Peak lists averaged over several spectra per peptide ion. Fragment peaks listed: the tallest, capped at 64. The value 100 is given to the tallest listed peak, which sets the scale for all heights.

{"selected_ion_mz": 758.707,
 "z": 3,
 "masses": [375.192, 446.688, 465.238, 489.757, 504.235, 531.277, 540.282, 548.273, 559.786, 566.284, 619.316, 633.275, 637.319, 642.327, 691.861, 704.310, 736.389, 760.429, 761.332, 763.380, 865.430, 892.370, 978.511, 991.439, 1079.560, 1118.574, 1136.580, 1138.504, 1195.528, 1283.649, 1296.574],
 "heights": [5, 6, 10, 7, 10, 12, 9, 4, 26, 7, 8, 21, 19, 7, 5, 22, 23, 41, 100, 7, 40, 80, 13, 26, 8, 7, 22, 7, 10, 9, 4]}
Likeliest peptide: PGPAAATAVELTGFVMGAEEAER
Match probability: 99%
Molecular formula: C98H156N26O34S | Explained intensity: 80% | Stretches of unproven order: P1-A6, A21-R23
Assignments:
375.19 → y3+
446.69 → y8++
465.24 → b6+
504.24 → y4+
548.27 → b7-H2O+
566.28 → b7+
619.32 → b8-H2O+
633.28 → y5+
637.32 → b8+
704.31 → y6+
736.39 → b9+
761.33 → y7+
865.43 → b10+
892.37 → y8+
978.51 → b11+
991.44 → y9+
1079.56 → b12+
1118.57 → b13-H2O+
1136.58 → b13+
1138.50 → y10+
1195.53 → y11+
1283.65 → b14+
1296.57 → y12+

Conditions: The material is from Zea mays. MS/MS fragmentation: CID.